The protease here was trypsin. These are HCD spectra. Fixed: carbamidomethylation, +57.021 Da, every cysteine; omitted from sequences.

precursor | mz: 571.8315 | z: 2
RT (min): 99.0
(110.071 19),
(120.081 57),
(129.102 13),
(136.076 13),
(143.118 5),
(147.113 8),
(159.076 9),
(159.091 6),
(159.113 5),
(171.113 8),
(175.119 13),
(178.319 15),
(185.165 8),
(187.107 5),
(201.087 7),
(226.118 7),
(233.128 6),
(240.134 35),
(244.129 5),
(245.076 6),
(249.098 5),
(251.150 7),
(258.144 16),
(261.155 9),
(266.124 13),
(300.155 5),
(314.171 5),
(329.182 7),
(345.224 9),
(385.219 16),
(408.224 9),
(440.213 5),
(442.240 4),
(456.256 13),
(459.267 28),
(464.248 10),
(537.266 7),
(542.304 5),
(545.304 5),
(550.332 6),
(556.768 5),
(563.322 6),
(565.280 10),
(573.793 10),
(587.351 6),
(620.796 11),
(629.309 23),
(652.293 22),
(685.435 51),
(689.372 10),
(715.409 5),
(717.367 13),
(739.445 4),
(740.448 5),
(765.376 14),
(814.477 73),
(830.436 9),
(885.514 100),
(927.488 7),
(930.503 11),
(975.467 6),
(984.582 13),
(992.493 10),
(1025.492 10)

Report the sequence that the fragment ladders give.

The uncharged mass of the precursor at m/z 571.8315 (2+) is 1141.648 Da.

y series read C-terminus first; origin at water plus a proton (19.018):
y1 175.119: +156.101 = R
y3 345.224: +170.105 = a mass that would fit A + V, or G + L/I
y4 459.267: +114.043 = N
y6 685.435: +226.168 = a mass that would fit L/I + L/I
y7 814.477: +129.042 = E
y8 885.514: +71.037 = A
y9 984.582: +99.068 = V
MH+ minus the last y ion: 158.07 = a mass that would fit A + S, or G + T

b ions read from the N-terminal end; the starting point is a proton (1.007):
b2 159.076: +158.069 = a mass that would fit A + S, or G + T
b3 258.144: +99.068 = V
b4 329.182: +71.038 = A

So far the sequence reads (158.069 Da)VAE(226.168 Da)N(170.105 Da)R, with masses in place of the unread parts.

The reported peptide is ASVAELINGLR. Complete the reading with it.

AS accounts for the 158.069 gap (calc. 158.069).
LI accounts for the 226.168 gap (calc. 226.168).
GL accounts for the 170.105 gap (calc. 170.106).
Total: 1141.646 Da calculated, 1141.648 Da from the precursor.

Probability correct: 0.99
Identified fragments: y8 = 885.514, y7 = 814.477, y6 = 685.435, b3-H2O = 240.134, y4 = 459.267, b3 = 258.144, y9 = 984.582, y1 = 175.119, b2 = 159.076, y3 = 345.224, internal-VA = 171.113, internal-AE = 201.087, b4 = 329.182, internal-SV-CO = 159.113, internal-VA-CO = 143.118, internal-VAE = 300.155, internal-AEL = 314.171, internal-SV = 187.107, b5-H2O = 440.213, y4-NH3 = 442.240
Probably mixed in: RLDANFFQHQPYLDEFNK, charge 4, m/z 571.28; its peaks: y1 = 147.113, y2 = 261.155, b3 = 385.219, y3 = 408.224, b4 = 456.256, y4 = 537.266, y5 = 652.293, b6 = 717.367, y6 = 765.376, b8 = 992.493, y8 = 1025.492